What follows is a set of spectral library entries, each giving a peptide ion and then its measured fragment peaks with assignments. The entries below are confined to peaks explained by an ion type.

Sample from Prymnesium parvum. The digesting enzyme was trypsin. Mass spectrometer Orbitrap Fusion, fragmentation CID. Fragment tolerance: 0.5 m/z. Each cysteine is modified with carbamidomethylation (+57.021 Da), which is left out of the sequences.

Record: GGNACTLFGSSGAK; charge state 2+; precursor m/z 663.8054
654.4;1000 (parent-H2O++),
506.2;964 (y(6)),
653.3;447 (y(7)),
300.2;378 (b(4)),
867.5;290 (y(9)),
443.2;216 (b(5)-NH3),
544.1;184 (b(6)-NH3),
257.1;181 (y(3)-H2O),
362.4;165 (y(4)),
804.2;165 (b(8)-NH3),
766.4;164 (y(8)),
272.1;162 (a(4)),
1027.3;150 (y(10)),
561.2;138 (b(6)),
460.0;137 (b(5)),
275.3;123 (y(3))
Conf.: very high